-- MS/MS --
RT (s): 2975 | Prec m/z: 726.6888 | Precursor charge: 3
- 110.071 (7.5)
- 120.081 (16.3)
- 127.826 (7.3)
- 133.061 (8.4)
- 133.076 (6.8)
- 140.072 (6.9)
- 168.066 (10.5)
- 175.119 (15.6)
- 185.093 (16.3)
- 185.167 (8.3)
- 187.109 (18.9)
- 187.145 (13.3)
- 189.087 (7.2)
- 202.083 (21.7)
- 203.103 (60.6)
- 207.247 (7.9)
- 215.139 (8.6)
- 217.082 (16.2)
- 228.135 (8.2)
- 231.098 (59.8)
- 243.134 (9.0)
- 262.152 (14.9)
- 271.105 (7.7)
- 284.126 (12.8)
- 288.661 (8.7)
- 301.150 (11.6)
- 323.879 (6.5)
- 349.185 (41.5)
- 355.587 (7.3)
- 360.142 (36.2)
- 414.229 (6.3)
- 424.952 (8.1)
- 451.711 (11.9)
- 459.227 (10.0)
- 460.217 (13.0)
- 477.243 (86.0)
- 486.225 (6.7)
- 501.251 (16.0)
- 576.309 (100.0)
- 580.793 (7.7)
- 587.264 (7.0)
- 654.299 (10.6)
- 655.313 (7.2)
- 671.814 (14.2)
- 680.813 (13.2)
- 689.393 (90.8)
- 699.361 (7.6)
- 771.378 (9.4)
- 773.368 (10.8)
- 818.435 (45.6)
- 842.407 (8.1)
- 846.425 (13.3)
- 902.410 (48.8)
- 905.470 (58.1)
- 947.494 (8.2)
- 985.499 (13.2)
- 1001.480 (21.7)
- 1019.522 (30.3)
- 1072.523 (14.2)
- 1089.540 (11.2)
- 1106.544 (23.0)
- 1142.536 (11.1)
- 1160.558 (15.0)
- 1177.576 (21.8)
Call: TEELNK[Carboxymethyl]EVASNSELVQSSR, probability 0.75
Precursor neutral mass: 2177.045 Da
Peak identities: 175.119 is y1, 189.087 is int(SE-CO), 202.083 is int(SN), 203.103 is a2, 215.139 is int(EL-CO), 217.082 is int(SE), 228.135 is int(LN), 231.098 is b2, 243.134 is int(EL), 262.152 is y2, 288.661 is y5 2+, 301.150 is int(NK[Carboxymethyl]), 349.185 is y3, 360.142 is b3, 451.711 is b7 2+, 459.227 is y4-H2O, 460.217 is y4-NH3, 477.243 is y4, 501.251 is b8 2+, 576.309 is y5, 587.264 is b5, 671.814 is b12-H2O 2+, 680.813 is b12 2+, 689.393 is y6, 773.368 is b6, 818.435 is y7, 842.407 is b15-H2O 2+, 902.410 is b7, 905.470 is y8, 1001.480 is b8, 1019.522 is y9, 1072.523 is b9, 1106.544 is y10, 1142.536 is b10-NH3, 1160.558 is y11-NH3, 1177.576 is y11

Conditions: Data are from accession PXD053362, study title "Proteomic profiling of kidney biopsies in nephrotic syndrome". The specimen is from Homo sapiens. Sample conditions: material: laser-microdissected kidney biopsy tissue (FFPE); clinical group: idiopathic nephrotic syndrome. Digestion of the proteins employed trypsin. Acquired on Orbitrap Exploris 480 with HCD.